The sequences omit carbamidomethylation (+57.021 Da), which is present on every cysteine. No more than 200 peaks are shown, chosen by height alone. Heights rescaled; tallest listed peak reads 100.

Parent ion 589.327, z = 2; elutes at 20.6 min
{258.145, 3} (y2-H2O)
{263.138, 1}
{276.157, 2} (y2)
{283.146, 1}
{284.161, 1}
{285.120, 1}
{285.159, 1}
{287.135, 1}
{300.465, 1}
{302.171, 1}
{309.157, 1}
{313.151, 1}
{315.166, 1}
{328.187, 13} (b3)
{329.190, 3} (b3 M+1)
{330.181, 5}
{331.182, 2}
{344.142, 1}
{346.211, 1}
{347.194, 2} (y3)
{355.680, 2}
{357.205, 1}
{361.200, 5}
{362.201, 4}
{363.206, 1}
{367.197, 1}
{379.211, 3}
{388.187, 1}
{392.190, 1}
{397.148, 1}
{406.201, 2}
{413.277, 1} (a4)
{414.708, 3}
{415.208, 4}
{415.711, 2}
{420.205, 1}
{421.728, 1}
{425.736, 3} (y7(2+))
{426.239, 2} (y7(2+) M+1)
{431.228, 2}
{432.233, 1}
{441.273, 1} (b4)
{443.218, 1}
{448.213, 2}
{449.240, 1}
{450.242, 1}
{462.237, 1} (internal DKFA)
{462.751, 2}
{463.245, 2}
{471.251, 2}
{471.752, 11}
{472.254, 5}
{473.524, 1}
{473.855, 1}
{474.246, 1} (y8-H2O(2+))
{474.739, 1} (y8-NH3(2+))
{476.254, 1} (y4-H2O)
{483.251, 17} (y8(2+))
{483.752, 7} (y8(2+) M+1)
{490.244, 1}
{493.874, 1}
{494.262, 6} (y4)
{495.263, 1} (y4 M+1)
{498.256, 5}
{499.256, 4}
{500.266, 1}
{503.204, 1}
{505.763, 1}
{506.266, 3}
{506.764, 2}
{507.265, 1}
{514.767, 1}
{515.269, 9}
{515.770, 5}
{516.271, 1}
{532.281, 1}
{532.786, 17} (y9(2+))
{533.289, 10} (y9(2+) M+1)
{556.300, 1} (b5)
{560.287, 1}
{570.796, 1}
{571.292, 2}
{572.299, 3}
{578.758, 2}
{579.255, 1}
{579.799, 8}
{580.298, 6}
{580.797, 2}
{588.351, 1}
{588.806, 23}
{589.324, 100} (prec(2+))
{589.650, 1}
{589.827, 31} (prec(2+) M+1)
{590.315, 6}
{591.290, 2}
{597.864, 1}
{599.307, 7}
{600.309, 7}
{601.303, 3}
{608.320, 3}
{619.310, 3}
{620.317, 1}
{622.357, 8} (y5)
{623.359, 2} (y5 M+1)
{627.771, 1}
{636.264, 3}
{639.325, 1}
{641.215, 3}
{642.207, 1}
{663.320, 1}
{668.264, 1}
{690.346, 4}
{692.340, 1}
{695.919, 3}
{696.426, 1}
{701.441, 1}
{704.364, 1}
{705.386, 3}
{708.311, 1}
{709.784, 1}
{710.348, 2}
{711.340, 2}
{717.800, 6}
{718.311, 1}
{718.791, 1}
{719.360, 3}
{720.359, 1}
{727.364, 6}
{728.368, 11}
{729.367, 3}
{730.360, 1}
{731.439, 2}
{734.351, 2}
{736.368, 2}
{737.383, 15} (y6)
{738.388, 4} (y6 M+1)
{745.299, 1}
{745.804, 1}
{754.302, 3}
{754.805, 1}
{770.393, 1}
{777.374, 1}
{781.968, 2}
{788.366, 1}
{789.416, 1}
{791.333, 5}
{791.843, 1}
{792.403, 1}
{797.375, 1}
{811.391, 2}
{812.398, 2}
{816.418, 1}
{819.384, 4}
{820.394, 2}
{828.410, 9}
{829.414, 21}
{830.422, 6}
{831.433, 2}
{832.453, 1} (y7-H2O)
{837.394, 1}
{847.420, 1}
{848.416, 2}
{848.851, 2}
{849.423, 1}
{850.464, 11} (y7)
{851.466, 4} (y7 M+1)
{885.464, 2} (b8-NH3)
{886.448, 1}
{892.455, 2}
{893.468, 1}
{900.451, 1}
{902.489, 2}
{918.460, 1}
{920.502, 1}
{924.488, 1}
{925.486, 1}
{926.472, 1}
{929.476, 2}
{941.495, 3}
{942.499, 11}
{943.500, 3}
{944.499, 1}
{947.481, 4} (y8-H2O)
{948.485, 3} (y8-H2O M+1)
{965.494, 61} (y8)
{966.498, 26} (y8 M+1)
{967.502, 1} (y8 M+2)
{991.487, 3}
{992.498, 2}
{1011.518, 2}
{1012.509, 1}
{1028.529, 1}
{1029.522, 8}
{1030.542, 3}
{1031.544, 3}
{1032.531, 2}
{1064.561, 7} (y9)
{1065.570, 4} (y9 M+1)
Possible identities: {"LVDIDKFAEK": "99%"}
Formula: C54H88N12O17 | Calculated mass: 1176.6390 Da | Intensity explained: 48% | Source protein: Response regulator/GGDEF domain protein (MXAN_5340, Q1D1I3) | Protein's organism: Myxococcus xanthus | Precursor neutral mass: 1176.639 Da | Stretches of unproven order: E9-K10

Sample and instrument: Sample organism: Myxococcus xanthus DK 1622. Digestion of the proteins employed trypsin. Instrument: Orbitrap Exploris 480; fragmentation: HCD.